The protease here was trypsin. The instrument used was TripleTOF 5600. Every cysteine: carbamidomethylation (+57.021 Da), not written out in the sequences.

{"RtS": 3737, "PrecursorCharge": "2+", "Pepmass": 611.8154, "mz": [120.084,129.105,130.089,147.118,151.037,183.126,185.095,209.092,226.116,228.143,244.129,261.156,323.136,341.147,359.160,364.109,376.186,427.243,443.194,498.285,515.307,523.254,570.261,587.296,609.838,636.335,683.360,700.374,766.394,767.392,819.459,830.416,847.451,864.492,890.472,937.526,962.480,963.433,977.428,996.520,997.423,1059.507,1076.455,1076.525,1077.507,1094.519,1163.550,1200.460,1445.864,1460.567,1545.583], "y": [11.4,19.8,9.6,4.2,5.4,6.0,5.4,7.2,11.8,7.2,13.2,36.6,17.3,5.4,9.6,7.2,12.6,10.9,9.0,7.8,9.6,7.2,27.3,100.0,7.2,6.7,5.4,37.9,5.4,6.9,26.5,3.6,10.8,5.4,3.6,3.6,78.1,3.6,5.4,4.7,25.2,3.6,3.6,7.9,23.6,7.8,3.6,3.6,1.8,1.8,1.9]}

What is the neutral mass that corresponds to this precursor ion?
(m/z − 1.00728) × 2 = 1221.616 Da.

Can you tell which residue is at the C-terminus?
K, that is, lysine.

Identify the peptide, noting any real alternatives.
RAPFDLFDNK
Certainty: high, 99%
Competing matches: -

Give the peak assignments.
120.084,F immonium
228.143,b2
244.129,y2-17
261.156,y2
359.160,y3-17
376.186,y3
523.254,y4
570.261,b5-17
587.296,b5
636.335,y5
683.360,b6-17
700.374,b6
819.459,a7
830.416,b7-17
847.451,b7
962.480,b8
1059.507,b9-17
1076.525,b9

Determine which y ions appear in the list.
y2, y3, y4 and y5.